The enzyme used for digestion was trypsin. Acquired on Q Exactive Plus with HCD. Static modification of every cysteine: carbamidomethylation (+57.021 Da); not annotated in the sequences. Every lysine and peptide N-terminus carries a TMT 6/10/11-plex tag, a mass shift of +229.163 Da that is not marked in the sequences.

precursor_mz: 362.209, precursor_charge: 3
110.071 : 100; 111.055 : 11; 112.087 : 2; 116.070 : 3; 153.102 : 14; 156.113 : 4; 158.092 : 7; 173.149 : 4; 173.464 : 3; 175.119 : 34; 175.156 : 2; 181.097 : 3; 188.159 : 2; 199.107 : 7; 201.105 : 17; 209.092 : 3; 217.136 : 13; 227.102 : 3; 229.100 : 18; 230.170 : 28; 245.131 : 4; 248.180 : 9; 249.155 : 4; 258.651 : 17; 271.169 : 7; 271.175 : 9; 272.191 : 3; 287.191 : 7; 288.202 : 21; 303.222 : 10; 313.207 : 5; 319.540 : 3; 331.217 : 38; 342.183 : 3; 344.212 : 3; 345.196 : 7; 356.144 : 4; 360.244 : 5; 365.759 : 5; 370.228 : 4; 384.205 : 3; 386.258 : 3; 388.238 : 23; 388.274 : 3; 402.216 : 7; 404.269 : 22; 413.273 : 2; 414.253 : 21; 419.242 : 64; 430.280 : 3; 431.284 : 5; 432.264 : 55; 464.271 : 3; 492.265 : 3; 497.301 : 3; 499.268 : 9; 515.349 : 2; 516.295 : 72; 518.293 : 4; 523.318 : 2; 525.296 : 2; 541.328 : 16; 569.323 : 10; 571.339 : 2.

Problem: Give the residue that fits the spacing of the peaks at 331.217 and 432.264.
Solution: That is a gap of 101.047, so it matches threonine (T) (residue mass 101.048).

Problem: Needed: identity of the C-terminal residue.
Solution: Arginine (R)

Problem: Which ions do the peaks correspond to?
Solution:
y1 175.12
y2 288.20
y3 419.24
y4 516.30
y4++ 258.65
b1 331.22
b2 432.26
b3 569.32
y1-NH3 158.09
y2-NH3 271.18
y3-NH3 402.22
y4-NH3 499.27
b2-H2O 414.25
a1 303.22
a2 404.27
a3 541.33
internal PM-CO 201.11
internal MI-CO 217.14
internal PM 229.10
internal MI 245.13
internal PMI 342.18
imm H 110.07
imm R-NH3 112.09
whole tag 230.17

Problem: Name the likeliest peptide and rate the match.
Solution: TTHPMIR (secure)

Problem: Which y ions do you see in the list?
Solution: y1, y2, y3 and y4.